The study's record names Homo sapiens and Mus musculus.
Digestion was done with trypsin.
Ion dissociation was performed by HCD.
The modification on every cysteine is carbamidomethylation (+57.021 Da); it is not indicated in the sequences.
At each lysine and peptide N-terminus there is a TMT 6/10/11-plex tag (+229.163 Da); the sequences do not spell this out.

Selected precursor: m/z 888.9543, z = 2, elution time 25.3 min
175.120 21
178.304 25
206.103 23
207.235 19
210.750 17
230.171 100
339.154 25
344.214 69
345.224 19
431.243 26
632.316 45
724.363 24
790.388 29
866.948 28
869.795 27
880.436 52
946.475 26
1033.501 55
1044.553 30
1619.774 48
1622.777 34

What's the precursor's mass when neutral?
1775.894 Da, from (m/z − 1.00728) × 2.

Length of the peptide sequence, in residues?
16 amino acid residues.

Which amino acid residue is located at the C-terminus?
R, arginine.

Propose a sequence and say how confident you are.
NSSNTGVGSPSNTIGR [0.99]

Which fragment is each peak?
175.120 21 y_1
178.304 25 n/a
206.103 23 n/a
207.235 19 n/a
210.750 17 n/a
230.171 100 intact tag
339.154 25 n/a
344.214 69 b_1
345.224 19 y_3
431.243 26 b_2
632.316 45 b_4
724.363 24 n/a
790.388 29 b_6
866.948 28 n/a
869.795 27 n/a
880.436 52 parent-NH3++
946.475 26 b_8
1033.501 55 b_9
1044.553 30 y_11
1619.774 48 n/a
1622.777 34 n/a

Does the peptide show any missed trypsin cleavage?
No, none.

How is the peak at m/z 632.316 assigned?
m/z 632.316 is labelled b_4, which refers to the first 4 residues (NSSN), charge 1+.